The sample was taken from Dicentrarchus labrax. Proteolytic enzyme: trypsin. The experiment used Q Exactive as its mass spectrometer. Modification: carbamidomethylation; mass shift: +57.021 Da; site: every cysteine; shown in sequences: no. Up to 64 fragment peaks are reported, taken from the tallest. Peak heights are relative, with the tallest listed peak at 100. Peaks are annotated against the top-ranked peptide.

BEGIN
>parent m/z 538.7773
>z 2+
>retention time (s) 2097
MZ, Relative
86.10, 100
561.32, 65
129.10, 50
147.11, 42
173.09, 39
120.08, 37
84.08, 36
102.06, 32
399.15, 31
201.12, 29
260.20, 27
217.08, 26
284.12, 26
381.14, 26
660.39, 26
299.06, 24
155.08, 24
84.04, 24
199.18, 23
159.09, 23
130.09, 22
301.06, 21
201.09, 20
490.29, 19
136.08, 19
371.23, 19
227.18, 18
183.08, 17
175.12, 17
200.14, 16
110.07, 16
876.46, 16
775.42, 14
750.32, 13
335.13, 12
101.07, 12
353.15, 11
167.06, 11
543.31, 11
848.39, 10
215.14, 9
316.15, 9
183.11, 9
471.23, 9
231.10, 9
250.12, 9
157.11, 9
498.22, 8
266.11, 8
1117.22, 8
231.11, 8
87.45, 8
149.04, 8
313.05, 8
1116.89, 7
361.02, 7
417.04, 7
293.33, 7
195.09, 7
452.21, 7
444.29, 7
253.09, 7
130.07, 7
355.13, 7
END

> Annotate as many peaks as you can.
{"147.11": "y(1) +K", "260.20": "y(2) +I", "490.29": "y(4) +TE", "561.32": "y(5) +A", "660.39": "y(6) +V", "775.42": "y(7) +D", "876.46": "y(8) +T", "201.09": "b(2) +EA", "129.10": "y(1)-H2O", "130.09": "y(1)-NH3", "371.23": "y(3)-H2O", "543.31": "y(5)-H2O", "183.08": "b(2)-H2O", "284.12": "b(3)-H2O", "399.15": "b(4)-H2O", "498.22": "b(5)-H2O", "102.06": "a(1)", "173.09": "a(2)", "217.08": "internal-TD", "231.10": "internal-TE", "316.15": "internal-TDV", "84.04": "imm E-H2O", "84.08": "imm K-NH3", "86.10": "imm L/I"}

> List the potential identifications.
{"EATDVATEIK": "very strong"}

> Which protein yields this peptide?
Nucleolar protein 56 (NOL5A, E6ZG23), residues 402 to 411; it is shared, with other genes numbering 1.